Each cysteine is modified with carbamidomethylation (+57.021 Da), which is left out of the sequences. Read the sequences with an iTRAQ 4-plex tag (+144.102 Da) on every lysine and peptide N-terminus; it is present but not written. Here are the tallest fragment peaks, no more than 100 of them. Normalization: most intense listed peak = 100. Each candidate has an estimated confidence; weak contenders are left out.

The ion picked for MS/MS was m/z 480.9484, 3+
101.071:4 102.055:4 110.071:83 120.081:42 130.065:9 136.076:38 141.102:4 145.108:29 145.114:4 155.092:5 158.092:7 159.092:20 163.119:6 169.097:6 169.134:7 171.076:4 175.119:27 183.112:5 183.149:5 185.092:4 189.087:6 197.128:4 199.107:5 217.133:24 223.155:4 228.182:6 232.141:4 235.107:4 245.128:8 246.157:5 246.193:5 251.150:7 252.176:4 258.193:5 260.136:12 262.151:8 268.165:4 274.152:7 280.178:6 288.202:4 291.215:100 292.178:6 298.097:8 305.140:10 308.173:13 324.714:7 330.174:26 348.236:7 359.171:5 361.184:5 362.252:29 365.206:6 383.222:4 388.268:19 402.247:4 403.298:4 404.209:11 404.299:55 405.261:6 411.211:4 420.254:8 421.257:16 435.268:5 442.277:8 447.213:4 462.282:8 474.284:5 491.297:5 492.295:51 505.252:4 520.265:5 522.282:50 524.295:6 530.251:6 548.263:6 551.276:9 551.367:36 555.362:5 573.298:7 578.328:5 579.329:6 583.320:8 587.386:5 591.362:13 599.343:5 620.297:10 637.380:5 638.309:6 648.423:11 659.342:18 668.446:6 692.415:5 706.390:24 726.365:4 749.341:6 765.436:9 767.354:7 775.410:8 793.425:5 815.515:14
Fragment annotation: 291.215 [y1] | 404.299 [y2] | 551.367 [y3] | 648.423 [y4] | 324.714 [y4^2+] | 308.173 [b1] | 421.257 [b2] | 492.295 [b3] | 591.362 [b4] | 706.390 [b5] | 793.425 [b6] | 474.284 [b3-H2O] | 775.410 [b6-H2O] | 280.178 [a1] | 120.081 [immonium F] | 136.076 [immonium Y] | 145.108 [intact tag]
Best hit: YLAVDSPFLK
How sure: 99%
Theoretical neutral mass: 1439.8268 Da
Bonds covered: 9 of 9
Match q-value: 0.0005
Protein's organism: Mus musculus
Precursor neutral mass: 1439.823 Da
Order not fixed by the main ion series: none

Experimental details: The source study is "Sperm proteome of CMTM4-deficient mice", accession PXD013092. Sample from Mus musculus. Conditions of this sample: material: sperm; itraq mix: Cmtm4 knockout and wild type. Digestion protease: trypsin. The experiment used Q Exactive as its mass spectrometer.